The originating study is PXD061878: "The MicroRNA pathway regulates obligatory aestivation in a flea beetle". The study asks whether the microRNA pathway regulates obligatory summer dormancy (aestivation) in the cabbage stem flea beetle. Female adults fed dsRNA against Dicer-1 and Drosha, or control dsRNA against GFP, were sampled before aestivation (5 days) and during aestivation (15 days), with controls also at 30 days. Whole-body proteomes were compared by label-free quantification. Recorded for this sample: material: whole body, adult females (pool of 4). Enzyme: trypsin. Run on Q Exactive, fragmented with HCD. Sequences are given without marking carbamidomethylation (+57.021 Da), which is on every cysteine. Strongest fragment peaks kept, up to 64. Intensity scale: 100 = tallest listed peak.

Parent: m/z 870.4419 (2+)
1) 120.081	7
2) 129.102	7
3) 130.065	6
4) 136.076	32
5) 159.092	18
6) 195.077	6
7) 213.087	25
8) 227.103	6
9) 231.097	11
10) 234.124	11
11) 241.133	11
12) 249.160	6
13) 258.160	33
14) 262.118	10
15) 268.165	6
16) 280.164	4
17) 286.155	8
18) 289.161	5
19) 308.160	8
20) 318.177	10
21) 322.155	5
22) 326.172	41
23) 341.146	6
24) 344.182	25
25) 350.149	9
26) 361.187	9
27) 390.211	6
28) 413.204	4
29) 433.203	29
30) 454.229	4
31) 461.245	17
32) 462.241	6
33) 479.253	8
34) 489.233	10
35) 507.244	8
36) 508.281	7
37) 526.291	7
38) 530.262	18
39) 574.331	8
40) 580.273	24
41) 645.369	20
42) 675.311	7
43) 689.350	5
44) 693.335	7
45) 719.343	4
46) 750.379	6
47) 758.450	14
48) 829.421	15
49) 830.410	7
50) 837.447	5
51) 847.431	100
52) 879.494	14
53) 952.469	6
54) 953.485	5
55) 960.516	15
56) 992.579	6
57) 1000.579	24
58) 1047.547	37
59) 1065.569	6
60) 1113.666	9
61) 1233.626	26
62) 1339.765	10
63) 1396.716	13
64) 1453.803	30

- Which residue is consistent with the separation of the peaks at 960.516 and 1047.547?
  They sit 87.031 apart, and that matches serine (S) (residue mass 87.032).

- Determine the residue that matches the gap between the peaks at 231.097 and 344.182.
  The spacing of 113.085 matches leucine or isoleucine (L/I), whose residue mass is 113.084.

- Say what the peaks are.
  - 120.081: immonium F
- 129.102: y1-H2O
- 136.076: immonium Y
- 159.092: immonium W
- 213.087: b2-H2O
- 231.097: b2
- 268.165: int LPG
- 318.177: y3
- 322.155: int YW-CO
- 326.172: b3-H2O
- 344.182: b3
- 350.149: int YW
- 433.203: y4
- 479.253: a4
- 489.233: b4-H2O
- 507.244: b4
- 530.262: int PGIFN(+0.98)
- 580.273: y5
- 675.311: b5-H2O
- 750.379: y7
- 830.410: y8-NH3
- 847.431: y8
- 960.516: y9
- 1047.547: y10
- 1233.626: y11

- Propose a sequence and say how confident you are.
  1. ETLYWSLPGIFN(+0.98)GNK (confidence 90%)

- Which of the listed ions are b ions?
  b2, b3 and b4.

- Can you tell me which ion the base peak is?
  The m/z 847.431 peak is y8, meaning the last 8 residues (PGIFNGNK), charge 1+.

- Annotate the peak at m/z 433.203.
  m/z 433.203 corresponds to y4, i.e. the last 4 residues (NGNK), charge 1+.

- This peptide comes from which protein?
  Basement membrane-specific heparan sulfate proteoglycan core protein (PSYICH_LOCUS13547, A0A9P0D2X8), residues 2229 to 2243.